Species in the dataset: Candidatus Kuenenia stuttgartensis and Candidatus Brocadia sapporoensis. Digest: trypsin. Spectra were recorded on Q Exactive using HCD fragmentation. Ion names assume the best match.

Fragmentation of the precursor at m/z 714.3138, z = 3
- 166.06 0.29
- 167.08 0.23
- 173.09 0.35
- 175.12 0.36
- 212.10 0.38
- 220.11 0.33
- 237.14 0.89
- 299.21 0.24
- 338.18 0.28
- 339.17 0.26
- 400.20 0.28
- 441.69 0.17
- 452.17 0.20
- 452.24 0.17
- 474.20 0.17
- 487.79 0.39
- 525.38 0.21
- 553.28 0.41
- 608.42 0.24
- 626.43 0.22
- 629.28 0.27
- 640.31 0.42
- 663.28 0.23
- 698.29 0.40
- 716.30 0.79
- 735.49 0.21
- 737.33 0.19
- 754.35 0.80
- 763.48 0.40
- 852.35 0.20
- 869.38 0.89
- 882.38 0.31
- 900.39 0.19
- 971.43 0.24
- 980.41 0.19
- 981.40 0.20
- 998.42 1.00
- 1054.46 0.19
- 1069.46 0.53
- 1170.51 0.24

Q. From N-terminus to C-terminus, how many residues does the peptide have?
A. Number of residues: 19.

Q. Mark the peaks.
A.
175.12	y1
338.18	y2
553.28	y4
640.31	y5
754.35	y6
869.38	y7
998.42	y8
1069.46	y9
1170.51	y10
237.14	b2
400.20	b3
629.28	b5
716.30	b6
900.39	b8
971.43	b9
737.33	y6-NH3
852.35	y7-NH3
980.41	y8-H2O
981.40	y8-NH3
698.29	b6-H2O
882.38	b8-H2O
441.69	b8-H2O++
1054.46	b10-H2O
173.09	int. AT

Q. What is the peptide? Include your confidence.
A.
1. VHYNDSPSATAEDNSTNYR: 0.99

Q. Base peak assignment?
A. What appears at m/z 998.42 is y8, namely the last 8 residues (EDNSTNYR), charge 1+.

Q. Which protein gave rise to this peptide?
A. S-layer protein (KSMBR1_1301, A0A2C9CDZ7, Kuenenia stuttgartiensis), residues 1013 to 1031; it is shared, with other genes numbering 1.

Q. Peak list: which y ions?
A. y1, y2, y4, y5, y6, y7, y8, y9 and y10.

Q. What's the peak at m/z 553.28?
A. m/z 553.28 = y4; the last 4 residues (TNYR), charge 1+.